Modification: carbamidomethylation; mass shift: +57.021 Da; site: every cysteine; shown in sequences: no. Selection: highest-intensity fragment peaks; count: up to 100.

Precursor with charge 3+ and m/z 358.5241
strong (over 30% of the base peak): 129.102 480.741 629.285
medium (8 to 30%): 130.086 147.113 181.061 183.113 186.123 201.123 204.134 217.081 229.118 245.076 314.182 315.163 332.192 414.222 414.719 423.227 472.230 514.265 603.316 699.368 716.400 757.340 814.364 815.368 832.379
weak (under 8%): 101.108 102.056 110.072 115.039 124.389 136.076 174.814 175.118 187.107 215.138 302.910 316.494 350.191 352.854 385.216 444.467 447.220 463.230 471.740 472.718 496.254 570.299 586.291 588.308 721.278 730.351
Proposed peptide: LDELRDQGK
Reliability: 99%
Chemical formula: C44H76N14O17
Theoretical neutral mass: 1072.5513 Da
Error: -0.8 ppm
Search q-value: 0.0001
Organism: Macaca mulatta
What each peak is: y8^2 at 480.741 | y1-H2O at 129.102 | y7^2 at 423.227 | internal-DE-CO at 217.081 | y2 at 204.134 | y3 at 332.192 | y1-NH3 at 130.086 | y3-NH3 at 315.163 | y3-H2O at 314.182 | y1 at 147.113 | internal-DE at 245.076 | y7-H2O^2 at 414.222 | y6 at 716.400 | y2-H2O at 186.123 | internal-DELR at 514.265 | a2 at 201.123 | b2 at 229.118 | y8-NH3^2 at 472.230 | y5 at 603.316 | y7-NH3^2 at 414.719 | internal-LRD at 385.216 | y8-H2O^2 at 471.740 | y4 at 447.220 | y5-NH3 at 586.291 | imm. E at 102.056 | y6-NH3^2 at 350.191 | y2-NH3 at 187.107 | imm. K at 101.108

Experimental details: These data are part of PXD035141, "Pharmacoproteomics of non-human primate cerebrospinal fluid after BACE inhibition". Organism: Macaca mulatta. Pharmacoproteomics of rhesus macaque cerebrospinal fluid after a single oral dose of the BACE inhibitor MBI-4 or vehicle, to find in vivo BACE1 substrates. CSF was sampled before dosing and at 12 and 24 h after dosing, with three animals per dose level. Conditions of this sample: material: cerebrospinal fluid. Enzyme used for proteolysis: trypsin. How were the spectra acquired? On Q Exactive, using HCD.